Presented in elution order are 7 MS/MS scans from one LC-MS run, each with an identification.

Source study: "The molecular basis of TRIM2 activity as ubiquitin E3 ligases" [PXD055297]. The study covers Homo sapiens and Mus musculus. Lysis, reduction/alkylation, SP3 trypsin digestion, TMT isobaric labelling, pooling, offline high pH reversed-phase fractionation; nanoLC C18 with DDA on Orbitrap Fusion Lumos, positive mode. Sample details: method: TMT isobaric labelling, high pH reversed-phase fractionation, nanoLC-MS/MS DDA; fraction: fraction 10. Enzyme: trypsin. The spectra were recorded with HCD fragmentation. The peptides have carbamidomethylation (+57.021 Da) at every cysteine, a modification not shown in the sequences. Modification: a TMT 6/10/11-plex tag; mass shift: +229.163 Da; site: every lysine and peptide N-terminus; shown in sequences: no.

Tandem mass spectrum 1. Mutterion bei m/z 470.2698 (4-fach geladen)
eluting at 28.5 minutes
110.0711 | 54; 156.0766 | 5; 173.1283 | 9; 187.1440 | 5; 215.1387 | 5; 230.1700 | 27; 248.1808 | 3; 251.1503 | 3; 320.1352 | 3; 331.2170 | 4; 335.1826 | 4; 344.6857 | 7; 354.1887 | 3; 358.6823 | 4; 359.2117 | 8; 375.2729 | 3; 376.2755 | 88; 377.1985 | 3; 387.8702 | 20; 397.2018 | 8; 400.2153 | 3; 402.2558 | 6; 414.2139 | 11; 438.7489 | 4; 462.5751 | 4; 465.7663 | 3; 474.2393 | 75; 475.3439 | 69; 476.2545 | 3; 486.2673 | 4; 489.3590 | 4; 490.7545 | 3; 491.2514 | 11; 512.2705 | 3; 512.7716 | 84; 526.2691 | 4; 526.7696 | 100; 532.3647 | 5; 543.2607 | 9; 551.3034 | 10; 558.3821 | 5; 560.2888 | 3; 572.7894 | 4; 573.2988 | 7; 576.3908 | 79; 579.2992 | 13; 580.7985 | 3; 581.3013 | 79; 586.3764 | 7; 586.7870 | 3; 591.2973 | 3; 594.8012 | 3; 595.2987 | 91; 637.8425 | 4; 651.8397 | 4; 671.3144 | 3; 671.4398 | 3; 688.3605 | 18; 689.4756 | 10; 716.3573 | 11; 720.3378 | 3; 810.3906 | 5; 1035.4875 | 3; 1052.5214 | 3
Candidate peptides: {"EDS(-h2o)QRPGAHLTVK": "85%", "none of these": "15%"}
PTMs: dehydration on S3 | Elemental formula: C76[13C]8H138N22[15N]2O24 | Intensity explained: 65%
Ions assigned: 376.2755 (y(1)+) | 475.3439 (y(2)+) | 576.3908 (y(3)+) | 689.4756 (y(4)+) | 359.2117 (b(1)+) | 474.2393 (b(2)+) | 543.2607 (b(3)+) | 671.3144 (b(4)+) | 414.2139 (b(5)++) | 491.2514 (b(7)++) | 526.7696 (b(8)++) | 595.2987 (b(9)++) | 397.2018 (b(9)+++) | 651.8397 (b(10)++) | 558.3821 (y(3)-H2O+) | 810.3906 (b(5)-NH3+) | 586.7870 (b(9)-NH3++) | 331.2170 (a(1)+) | 465.7663 (precursor-H2O++++) | 187.1440 (LT-CO internal) | 215.1387 (LT internal) | 251.1503 (HL internal) | 354.1887 (S(-h2o)QR internal) | 110.0711 (Imm-H) | 230.1700 (cleaved tag)

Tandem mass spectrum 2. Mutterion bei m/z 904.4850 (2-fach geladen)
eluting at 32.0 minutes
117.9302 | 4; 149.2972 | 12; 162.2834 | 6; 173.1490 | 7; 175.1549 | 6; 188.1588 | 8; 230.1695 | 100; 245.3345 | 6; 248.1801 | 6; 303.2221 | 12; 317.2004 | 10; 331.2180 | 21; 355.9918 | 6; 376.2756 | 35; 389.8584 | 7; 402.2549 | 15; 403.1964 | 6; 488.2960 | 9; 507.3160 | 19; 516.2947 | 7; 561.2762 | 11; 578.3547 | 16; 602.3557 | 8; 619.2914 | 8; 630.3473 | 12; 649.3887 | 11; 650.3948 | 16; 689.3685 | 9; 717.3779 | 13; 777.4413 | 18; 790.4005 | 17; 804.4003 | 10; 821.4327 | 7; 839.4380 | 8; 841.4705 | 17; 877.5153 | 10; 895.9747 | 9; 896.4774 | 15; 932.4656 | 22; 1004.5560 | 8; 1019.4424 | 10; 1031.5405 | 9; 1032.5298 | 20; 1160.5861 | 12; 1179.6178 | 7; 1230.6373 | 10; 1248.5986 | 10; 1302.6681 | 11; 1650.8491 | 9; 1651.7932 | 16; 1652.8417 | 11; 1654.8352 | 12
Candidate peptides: {"TANNSSQVQAAMK": "90%"}
PTMs: only the fixed ones | Elemental formula: C69[13C]8H132N20[15N]2O25S | Intensity explained: 54% | Peptide ends: one end was not made by the enzyme
Ions assigned: 376.2756 (y(1)+) | 507.3160 (y(2)+) | 578.3547 (y(3)+) | 649.3887 (y(4)+) | 777.4413 (y(5)+) | 1004.5560 (y(7)+) | 331.2180 (b(1)+) | 402.2549 (b(2)+) | 516.2947 (b(3)+) | 630.3473 (b(4)+) | 717.3779 (b(5)+) | 804.4003 (b(6)+) | 932.4656 (b(7)+) | 1031.5405 (b(8)+) | 1230.6373 (b(10)+) | 303.2221 (a(1)+) | 488.2960 (a(3)+) | 895.9747 (precursor-NH3++) | 230.1695 (cleaved tag) | 896.4774 (precursor-NH3++ M+1)

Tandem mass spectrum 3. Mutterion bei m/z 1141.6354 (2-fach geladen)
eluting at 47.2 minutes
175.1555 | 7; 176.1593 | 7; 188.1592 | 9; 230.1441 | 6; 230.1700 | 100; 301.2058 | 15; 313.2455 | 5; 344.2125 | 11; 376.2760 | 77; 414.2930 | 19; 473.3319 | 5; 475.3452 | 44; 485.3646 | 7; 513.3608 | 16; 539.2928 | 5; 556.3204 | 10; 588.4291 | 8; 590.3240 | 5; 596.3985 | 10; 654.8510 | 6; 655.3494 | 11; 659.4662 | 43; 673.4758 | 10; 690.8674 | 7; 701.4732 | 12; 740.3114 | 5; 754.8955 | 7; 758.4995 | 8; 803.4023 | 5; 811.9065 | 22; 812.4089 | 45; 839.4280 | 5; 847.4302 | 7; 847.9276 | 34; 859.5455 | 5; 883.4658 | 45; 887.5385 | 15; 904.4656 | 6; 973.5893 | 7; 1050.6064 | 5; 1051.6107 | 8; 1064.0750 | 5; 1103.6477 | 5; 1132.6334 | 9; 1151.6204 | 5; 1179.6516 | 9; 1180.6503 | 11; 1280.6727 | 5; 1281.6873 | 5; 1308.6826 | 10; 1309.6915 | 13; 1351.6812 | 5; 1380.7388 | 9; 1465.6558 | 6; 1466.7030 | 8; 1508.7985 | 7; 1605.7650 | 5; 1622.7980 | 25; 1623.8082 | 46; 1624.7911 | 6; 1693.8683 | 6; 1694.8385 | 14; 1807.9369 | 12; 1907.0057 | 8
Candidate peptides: {"NKGEYEEAQDAIVK at M+1": "99%"}
PTMs: only the fixed ones | Elemental formula: C92[13C]12H168N21[15N]3O32 | Intensity explained: 68%
Ions assigned: 376.2760 (y(1)+) | 475.3452 (y(2)+) | 588.4291 (y(3)+) | 659.4662 (y(4)+) | 973.5893 (y(7)+) | 344.2125 (b(1)+) | 701.4732 (b(2)+) | 758.4995 (b(3)+) | 887.5385 (b(4)+) | 1050.6064 (b(5)+) | 1179.6516 (b(6)+) | 1308.6826 (b(7)+) | 654.8510 (b(7)++) | 1622.7980 (b(10)+) | 811.9065 (b(10)++) | 1693.8683 (b(11)+) | 847.4302 (b(11)++) | 1605.7650 (b(10)-NH3+) | 803.4023 (b(10)-NH3++) | 673.4758 (a(2)+) | 859.5455 (a(4)+) | 1132.6334 (precursor-NH3++) | 230.1700 (cleaved tag) | 655.3494 (b(7)++ M+1) | 812.4089 (b(10)++ M+1) | 847.9276 (b(11)++ M+1) | 1051.6107 (b(5)+ M+1) | 1180.6503 (b(6)+ M+1) | 1309.6915 (b(7)+ M+1) | 1623.8082 (b(10)+ M+1)

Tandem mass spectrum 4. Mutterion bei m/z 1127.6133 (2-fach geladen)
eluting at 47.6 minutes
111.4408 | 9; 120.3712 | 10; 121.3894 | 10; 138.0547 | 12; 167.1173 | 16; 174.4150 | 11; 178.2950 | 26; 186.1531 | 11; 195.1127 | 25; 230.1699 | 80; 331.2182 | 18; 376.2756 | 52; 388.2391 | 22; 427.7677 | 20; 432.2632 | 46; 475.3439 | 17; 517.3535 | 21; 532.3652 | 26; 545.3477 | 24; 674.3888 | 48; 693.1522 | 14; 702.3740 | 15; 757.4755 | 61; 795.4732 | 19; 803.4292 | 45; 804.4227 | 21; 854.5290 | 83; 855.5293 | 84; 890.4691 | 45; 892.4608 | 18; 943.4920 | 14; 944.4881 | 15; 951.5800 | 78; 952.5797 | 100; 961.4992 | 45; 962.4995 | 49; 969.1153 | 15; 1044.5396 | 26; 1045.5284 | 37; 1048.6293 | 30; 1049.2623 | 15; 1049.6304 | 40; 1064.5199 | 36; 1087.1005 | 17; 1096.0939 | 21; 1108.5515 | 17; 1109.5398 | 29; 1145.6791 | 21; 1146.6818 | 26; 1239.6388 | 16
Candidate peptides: {"TTIEESAM(ox)PPPPPQGVK at M+1": "99%"}
PTMs: oxidation on M8 | Elemental formula: C94[13C]8H167N21[15N]2O31S | Intensity explained: 74%
Ions assigned: 376.2756 (y(1)+) | 475.3439 (y(2)+) | 532.3652 (y(3)+) | 757.4755 (y(5)+) | 854.5290 (y(6)+) | 951.5800 (y(7)+) | 1048.6293 (y(8)+) | 1145.6791 (y(9)+) | 331.2182 (b(1)+) | 432.2632 (b(2)+) | 545.3477 (b(3)+) | 674.3888 (b(4)+) | 803.4292 (b(5)+) | 890.4691 (b(6)+) | 961.4992 (b(7)+) | 1108.5515 (b(8)+) | 943.4920 (b(7)-H2O+) | 1044.5396 (b(8)-CH4SO+) | 517.3535 (a(3)+) | 167.1173 (PP-CO internal) | 195.1127 (PP internal) | 230.1699 (cleaved tag) | 855.5293 (y(6)+ M+1) | 944.4881 (b(7)-H2O+ M+1) | 952.5797 (y(7)+ M+1) | 962.4995 (b(7)+ M+1) | 1049.6304 (y(8)+ M+1) | 1146.6818 (y(9)+ M+1)

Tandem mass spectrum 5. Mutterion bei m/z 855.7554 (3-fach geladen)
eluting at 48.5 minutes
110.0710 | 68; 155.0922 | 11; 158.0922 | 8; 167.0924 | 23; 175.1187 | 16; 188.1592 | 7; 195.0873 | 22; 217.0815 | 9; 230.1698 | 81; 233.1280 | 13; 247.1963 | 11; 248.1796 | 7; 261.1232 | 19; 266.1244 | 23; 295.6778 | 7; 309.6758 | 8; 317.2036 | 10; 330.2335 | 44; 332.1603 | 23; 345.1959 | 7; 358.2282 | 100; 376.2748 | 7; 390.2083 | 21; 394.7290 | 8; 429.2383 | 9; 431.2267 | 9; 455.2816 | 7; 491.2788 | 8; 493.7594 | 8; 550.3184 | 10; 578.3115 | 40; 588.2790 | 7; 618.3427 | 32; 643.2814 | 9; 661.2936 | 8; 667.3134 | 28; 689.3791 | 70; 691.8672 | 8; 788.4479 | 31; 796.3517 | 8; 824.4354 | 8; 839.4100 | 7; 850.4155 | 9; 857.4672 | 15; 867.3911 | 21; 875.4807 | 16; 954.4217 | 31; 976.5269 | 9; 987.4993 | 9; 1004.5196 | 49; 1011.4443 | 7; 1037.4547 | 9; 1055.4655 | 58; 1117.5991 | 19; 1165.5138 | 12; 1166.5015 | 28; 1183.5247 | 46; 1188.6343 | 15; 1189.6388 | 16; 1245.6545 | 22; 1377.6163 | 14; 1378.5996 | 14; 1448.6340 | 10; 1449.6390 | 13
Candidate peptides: {"QPYAVSELAGHQTSAESW(kyn)GTGR": "85%", "none of these": "15%"}
PTMs: oxidation to kynurenine on W18 | Elemental formula: C107[13C]4H170N31[15N]O38 | Intensity explained: 83%
Ions assigned: 175.1187 (y(1)+) | 390.2083 (y(4)+) | 667.3134 (y(6)+) | 796.3517 (y(7)+) | 867.3911 (y(8)+) | 954.4217 (y(9)+) | 1055.4655 (y(10)+) | 1183.5247 (y(11)+) | 1377.6163 (y(13)+) | 1448.6340 (y(14)+) | 358.2282 (b(1)+) | 455.2816 (b(2)+) | 618.3427 (b(3)+) | 689.3791 (b(4)+) | 788.4479 (b(5)+) | 875.4807 (b(6)+) | 1004.5196 (b(7)+) | 1117.5991 (b(8)+) | 1188.6343 (b(9)+) | 1245.6545 (b(10)+) | 691.8672 (b(11)++) | 158.0922 (y(1)-NH3+) | 1037.4547 (y(10)-H2O+) | 1165.5138 (y(11)-H2O+) | 1166.5015 (y(11)-NH3+) | 857.4672 (b(6)-H2O+) | 987.4993 (b(7)-NH3+) | 330.2335 (a(1)+) | 976.5269 (a(7)+) | 167.0924 (GH-CO internal) | 195.0873 (GH internal) | 217.0815 (SE internal) | 233.1280 (PY-CO internal) | 261.1232 (PY internal) | 266.1244 (HQ internal) | 332.1603 (PYA internal) | 431.2267 (PYAV internal) | 110.0710 (Imm-H) | 230.1698 (cleaved tag) | 1189.6388 (b(9)+ M+1) | 1449.6390 (y(14)+ M+1)

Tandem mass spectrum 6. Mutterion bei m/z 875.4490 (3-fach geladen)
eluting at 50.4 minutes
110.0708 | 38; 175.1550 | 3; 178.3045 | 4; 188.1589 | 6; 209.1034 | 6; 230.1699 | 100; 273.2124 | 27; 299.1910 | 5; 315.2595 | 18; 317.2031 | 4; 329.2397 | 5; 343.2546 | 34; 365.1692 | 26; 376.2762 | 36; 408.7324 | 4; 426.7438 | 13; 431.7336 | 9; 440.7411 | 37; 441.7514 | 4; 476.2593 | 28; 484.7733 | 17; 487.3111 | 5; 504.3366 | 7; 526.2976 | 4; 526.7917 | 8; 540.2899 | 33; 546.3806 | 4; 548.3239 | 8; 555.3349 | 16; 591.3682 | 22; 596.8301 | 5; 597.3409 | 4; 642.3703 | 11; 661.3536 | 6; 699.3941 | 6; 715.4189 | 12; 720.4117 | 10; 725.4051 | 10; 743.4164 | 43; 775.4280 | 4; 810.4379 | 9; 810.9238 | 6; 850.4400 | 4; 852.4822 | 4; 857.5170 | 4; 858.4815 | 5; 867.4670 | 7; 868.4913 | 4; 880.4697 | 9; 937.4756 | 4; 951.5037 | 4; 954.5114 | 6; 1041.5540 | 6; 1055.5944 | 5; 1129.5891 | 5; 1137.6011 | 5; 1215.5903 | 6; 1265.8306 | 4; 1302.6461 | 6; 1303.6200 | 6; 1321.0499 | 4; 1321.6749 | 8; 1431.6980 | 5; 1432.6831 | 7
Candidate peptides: {"IPDSTHAQLESSSSSFESQK at M+1": "99%"}
PTMs: only the fixed ones | Elemental formula: C106[13C]8H181N27[15N]2O41 | Intensity explained: 68%
Ions assigned: 376.2762 (y(1)+) | 504.3366 (y(2)+) | 591.3682 (y(3)+) | 720.4117 (y(4)+) | 954.5114 (y(6)+) | 1041.5540 (y(7)+) | 1302.6461 (y(10)+) | 1431.6980 (y(11)+) | 343.2546 (b(1)+) | 555.3349 (b(3)+) | 642.3703 (b(4)+) | 743.4164 (b(5)+) | 880.4697 (b(6)+) | 440.7411 (b(6)++) | 951.5037 (b(7)+) | 476.2593 (b(7)++) | 540.2899 (b(8)++) | 596.8301 (b(9)++) | 661.3536 (b(10)++) | 487.3111 (y(2)-NH3+) | 937.4756 (y(6)-NH3+) | 725.4051 (b(5)-H2O+) | 431.7336 (b(6)-H2O++) | 315.2595 (a(1)+) | 715.4189 (a(5)+) | 852.4822 (a(6)+) | 209.1034 (HA internal) | 110.0708 (Imm-H) | 230.1699 (cleaved tag)

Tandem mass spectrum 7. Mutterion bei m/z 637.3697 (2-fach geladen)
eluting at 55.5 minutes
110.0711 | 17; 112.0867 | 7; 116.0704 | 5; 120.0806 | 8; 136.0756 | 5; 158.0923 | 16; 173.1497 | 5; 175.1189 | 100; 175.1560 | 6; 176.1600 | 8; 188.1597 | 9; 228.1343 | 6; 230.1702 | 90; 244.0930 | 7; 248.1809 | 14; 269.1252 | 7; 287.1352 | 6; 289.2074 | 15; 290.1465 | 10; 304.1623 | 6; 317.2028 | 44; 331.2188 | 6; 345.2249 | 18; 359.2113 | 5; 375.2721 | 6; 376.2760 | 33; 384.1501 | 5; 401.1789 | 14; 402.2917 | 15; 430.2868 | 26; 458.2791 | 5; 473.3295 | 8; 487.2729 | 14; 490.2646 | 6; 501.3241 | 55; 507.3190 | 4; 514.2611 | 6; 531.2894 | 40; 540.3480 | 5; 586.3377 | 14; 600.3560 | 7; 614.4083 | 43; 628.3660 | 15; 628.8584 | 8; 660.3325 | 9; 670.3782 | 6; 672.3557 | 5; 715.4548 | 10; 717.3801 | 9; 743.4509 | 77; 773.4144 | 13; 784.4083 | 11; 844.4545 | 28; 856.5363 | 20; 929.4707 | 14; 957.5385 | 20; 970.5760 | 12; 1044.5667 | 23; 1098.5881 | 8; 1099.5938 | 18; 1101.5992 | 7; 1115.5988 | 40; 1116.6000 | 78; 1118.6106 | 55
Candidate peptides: {"SIALELNER": "99%"}
PTMs: only the fixed ones | Elemental formula: C52[13C]4H97N14[15N]O18 | Intensity explained: 59% | Peptide ends: one end was not made by the enzyme
Ions assigned: 175.1189 (y(1)+) | 304.1623 (y(2)+) | 531.2894 (y(4)+) | 660.3325 (y(5)+) | 773.4144 (y(6)+) | 844.4545 (y(7)+) | 957.5385 (y(8)+) | 317.2028 (b(1)+) | 430.2868 (b(2)+) | 501.3241 (b(3)+) | 614.4083 (b(4)+) | 743.4509 (b(5)+) | 856.5363 (b(6)+) | 970.5760 (b(7)+) | 158.0923 (y(1)-NH3+) | 287.1352 (y(2)-NH3+) | 401.1789 (y(3)-NH3+) | 514.2611 (y(4)-NH3+) | 289.2074 (a(1)+) | 402.2917 (a(2)+) | 473.3295 (a(3)+) | 715.4548 (a(5)+) | 628.3660 (precursor-H2O++) | 628.8584 (precursor-NH3++) | 228.1343 (LN internal) | 244.0930 (NE internal) | 112.0867 (Imm-R-NH3) | 230.1702 (cleaved tag)